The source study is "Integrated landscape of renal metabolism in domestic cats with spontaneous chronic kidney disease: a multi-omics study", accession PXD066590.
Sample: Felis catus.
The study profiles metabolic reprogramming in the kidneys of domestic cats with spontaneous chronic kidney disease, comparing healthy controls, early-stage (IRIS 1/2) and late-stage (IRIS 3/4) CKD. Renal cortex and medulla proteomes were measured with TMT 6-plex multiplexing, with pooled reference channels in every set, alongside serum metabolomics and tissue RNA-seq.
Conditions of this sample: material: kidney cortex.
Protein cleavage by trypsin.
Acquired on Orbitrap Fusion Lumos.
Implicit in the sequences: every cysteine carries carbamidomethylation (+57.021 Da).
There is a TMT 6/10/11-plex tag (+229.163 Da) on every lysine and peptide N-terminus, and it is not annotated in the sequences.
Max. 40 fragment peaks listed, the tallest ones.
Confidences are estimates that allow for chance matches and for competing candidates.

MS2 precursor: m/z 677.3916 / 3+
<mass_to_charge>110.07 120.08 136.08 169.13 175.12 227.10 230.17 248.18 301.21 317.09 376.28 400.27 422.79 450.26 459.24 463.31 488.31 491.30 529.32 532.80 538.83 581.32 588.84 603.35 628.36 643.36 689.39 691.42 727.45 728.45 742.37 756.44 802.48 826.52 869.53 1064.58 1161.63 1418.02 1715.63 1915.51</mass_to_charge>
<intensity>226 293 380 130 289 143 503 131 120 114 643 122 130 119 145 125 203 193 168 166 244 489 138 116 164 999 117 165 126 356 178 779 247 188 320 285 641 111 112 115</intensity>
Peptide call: AVENLIPPVQHSLLDR (high)
Molecular formula: C88[13C]4H153N24[15N]O26 | Bond coverage: 9 of 15 | Source protein: WDR72-like alpha-solenoid domain-containing protein (WDR7, A0ABI7YG61) | Species: Felis catus
Assignments:
643.36: b4
756.44: b5
1161.63: y10
230.17: intact tag
581.32: y10^2
728.45: a5
869.53: b6
175.12: y1
1064.58: y9
110.07: imm H
529.32: b3
532.80: y9^2
400.27: b2
301.21: b1
603.35: y5